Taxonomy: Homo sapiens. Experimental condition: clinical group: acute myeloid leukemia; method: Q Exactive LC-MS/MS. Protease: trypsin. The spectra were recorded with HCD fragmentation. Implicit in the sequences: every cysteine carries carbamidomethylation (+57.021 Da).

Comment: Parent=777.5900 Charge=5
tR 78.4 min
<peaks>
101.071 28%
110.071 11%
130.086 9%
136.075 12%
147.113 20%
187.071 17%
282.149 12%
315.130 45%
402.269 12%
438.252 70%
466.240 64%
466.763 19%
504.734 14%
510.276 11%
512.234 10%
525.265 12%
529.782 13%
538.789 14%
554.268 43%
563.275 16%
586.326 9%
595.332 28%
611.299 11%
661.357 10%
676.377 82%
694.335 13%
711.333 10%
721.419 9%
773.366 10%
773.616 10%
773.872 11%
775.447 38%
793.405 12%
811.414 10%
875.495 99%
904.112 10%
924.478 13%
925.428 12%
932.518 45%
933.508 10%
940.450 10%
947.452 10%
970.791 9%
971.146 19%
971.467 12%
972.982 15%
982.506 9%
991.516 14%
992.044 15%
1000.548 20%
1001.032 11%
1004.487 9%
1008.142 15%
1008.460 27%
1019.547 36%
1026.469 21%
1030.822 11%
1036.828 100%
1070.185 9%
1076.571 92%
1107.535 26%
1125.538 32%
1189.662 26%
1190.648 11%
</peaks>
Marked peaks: 940.450 (y8), 947.452 (y25+++), 1070.185 (y29+++), 466.240 (b5), 282.149 (b6++ +P), 676.377 (b7 +I), 775.447 (b8 +V), 773.872 (b15-H2O++), 110.071 (imm H), 136.075 (imm Y)
Best match: HGGTIPIVPTAEFQ(deam)DRISGASEKDIVHSGLAYTMER, unlikely; alternatively HGGTIPIVPTAEFQDRISGASEKDIVHSGLAYTMER selected as M+1, unlikely
Deamidation and a 13C precursor both add about 1 Da.
Observed mass: 3882.914 Da